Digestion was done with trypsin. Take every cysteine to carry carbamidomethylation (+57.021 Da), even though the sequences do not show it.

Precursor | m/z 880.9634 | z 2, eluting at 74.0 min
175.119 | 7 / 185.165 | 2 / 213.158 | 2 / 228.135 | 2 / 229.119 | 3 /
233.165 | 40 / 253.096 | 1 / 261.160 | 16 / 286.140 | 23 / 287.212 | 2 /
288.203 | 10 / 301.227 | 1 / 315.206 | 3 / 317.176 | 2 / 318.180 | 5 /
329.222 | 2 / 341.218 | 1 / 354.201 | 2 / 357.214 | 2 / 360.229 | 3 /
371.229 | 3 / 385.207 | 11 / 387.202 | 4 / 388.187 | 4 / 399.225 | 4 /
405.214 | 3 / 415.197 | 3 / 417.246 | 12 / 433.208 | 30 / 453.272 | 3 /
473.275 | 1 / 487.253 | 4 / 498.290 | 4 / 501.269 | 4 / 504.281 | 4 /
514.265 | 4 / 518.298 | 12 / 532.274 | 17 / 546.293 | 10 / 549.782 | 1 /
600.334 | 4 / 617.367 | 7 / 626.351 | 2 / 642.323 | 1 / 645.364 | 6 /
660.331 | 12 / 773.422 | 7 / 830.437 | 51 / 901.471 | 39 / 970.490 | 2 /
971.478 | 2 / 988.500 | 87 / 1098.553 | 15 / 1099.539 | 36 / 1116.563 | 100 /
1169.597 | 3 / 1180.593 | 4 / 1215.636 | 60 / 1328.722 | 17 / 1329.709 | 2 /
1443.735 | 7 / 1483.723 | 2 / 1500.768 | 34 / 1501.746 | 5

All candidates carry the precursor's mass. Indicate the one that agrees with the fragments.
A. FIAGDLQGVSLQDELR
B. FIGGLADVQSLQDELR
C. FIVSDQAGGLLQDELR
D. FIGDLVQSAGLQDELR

Answer: D, FIGDLVQSAGLQDELR.

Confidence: almost certain, 99%
Matched peaks: {"y1": 175.119, "y2": 288.203, "y3": 417.246, "y4": 532.274, "y5": 660.331, "y7": 830.437, "y8": 901.471, "y10": 1116.563, "y11": 1215.636, "y12": 1328.722, "y13": 1443.735, "y14": 1500.768, "b2": 261.160, "b3": 318.180, "b4": 433.208, "b5": 546.293, "b6": 645.364, "b7": 773.422, "b10": 988.500, "y4-H2O": 514.265, "y5-H2O": 642.323, "y10-H2O": 1098.553, "y10-NH3": 1099.539, "y10-H2O^2+": 549.782, "b4-H2O": 415.197, "b10-H2O": 970.490, "b10-NH3": 971.478, "a2": 233.165, "a4": 405.214, "a5": 518.298, "a6": 617.367, "int. LV-CO": 185.165, "int. LV": 213.158, "int. VQ": 228.135, "int. DL": 229.119, "int. IGD": 286.140, "int. LVQ": 341.218, "int. GDLV": 385.207, "int. IGDL": 399.225}